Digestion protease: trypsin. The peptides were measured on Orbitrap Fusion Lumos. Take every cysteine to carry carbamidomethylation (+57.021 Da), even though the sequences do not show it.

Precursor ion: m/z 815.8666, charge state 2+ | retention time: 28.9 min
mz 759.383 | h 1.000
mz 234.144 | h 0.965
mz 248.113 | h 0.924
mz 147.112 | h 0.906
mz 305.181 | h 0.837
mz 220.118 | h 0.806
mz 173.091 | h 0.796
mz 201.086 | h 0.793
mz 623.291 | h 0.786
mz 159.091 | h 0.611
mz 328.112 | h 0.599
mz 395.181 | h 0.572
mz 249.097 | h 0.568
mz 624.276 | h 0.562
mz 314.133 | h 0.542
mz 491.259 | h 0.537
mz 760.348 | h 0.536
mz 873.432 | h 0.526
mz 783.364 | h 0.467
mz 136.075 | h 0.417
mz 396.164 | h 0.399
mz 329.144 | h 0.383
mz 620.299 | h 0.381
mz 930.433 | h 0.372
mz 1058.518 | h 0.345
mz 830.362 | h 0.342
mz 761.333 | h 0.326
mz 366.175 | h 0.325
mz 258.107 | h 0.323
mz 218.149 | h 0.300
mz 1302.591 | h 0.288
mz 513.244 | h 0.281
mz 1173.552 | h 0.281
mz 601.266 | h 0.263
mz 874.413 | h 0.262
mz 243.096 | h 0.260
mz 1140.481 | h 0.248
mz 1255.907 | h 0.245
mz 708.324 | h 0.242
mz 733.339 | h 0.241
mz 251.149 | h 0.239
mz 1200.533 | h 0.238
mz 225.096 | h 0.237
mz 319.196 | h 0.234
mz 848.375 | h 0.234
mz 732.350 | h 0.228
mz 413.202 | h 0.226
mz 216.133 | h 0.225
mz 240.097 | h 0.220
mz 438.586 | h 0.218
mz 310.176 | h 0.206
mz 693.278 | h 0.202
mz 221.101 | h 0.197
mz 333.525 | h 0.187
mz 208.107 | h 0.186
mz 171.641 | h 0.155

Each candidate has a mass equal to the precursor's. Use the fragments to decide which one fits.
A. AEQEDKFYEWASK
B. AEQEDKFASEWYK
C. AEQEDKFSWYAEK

A fits best.

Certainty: 99%
Peak identities: 136.075 imm(Y), 147.112 y1, 159.091 imm(W), 173.091 a2, 201.086 b2, 216.133 y2-H2O, 234.144 y2, 240.097 EQ-H2O internal, 258.107 EQ internal, 305.181 y3, 329.144 b3, 491.259 y4, 620.299 y5, 783.364 y6, 830.362 b7-H2O, 848.375 b7, 930.433 y7, 1058.518 y8, 1140.481 b9, 1173.552 y9, 1302.591 y10